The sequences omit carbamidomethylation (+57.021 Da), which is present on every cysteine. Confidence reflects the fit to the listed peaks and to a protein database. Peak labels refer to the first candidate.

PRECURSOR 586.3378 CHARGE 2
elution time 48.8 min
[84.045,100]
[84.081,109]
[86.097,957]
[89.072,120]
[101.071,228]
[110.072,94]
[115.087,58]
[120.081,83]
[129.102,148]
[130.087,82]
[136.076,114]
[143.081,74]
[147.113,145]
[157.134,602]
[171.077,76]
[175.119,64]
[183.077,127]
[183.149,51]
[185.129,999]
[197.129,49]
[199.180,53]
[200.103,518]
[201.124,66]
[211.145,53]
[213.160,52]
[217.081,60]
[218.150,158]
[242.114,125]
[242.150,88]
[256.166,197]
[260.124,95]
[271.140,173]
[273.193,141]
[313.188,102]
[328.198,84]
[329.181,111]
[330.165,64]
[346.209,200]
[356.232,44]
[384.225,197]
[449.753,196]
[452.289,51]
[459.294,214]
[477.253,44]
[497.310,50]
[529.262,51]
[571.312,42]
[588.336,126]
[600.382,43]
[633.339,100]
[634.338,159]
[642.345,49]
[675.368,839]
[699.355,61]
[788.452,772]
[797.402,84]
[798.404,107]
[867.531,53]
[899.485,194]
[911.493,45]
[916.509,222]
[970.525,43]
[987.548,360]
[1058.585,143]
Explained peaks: 84.045 (E-H2O immonium) | 84.081 (K-NH3 immonium) | 86.097 (L/I immonium) | 101.071 (Q immonium) | 115.087 (internal AA-CO) | 129.102 (y1-H2O) | 130.087 (y1-NH3) | 143.081 (internal AA) | 147.113 (y1) | 157.134 (a2) | 185.129 (b2) | 200.103 (internal AQ) | 201.124 (y2-NH3) | 217.081 (internal SE) | 218.150 (y2) | 242.150 (internal QL) | 256.166 (b3) | 271.140 (internal AAQ) | 313.188 (internal AQL) | 328.198 (y3-H2O) | 329.181 (y3-NH3) | 330.165 (internal LSE) | 346.209 (y3) | 356.232 (a4) | 384.225 (b4) | 449.753 (y8-H2O²⁺) | 459.294 (y4) | 497.310 (b5) | 571.312 (y5-NH3) | 588.336 (y5) | 675.368 (y6) | 788.452 (y7) | 899.485 (y8-NH3) | 916.509 (y8) | 970.525 (y9-NH3) | 987.548 (y9) | 1058.585 (y10)
First choice: LAAQLSEIQAK
Posterior probability: 0.99
Mods: none
Elemental formula: C51H90N14O17
Theoretical neutral mass: 1170.6608 Da
Matched intensity: 80%
Backbone bonds with an ion: 10 of 10
Precursor neutral mass: 1170.661 Da
Order not fixed by the main ion series: none

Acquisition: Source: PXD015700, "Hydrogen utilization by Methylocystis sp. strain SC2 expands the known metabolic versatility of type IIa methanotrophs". The material is from Methylocystis hydrogenophila. Cell pellets lysed by sonication in 2% sodium deoxycholate with TCEP at 95 °C, alkylated with iodoacetamide, digested with LysC and trypsin, SDC removed with TFA, C18 desalted; label-free LC-MS/MS on Q Exactive. Conditions of this sample: strain: SC2; material: cells. The enzyme used for digestion was trypsin. Data were collected on Q Exactive.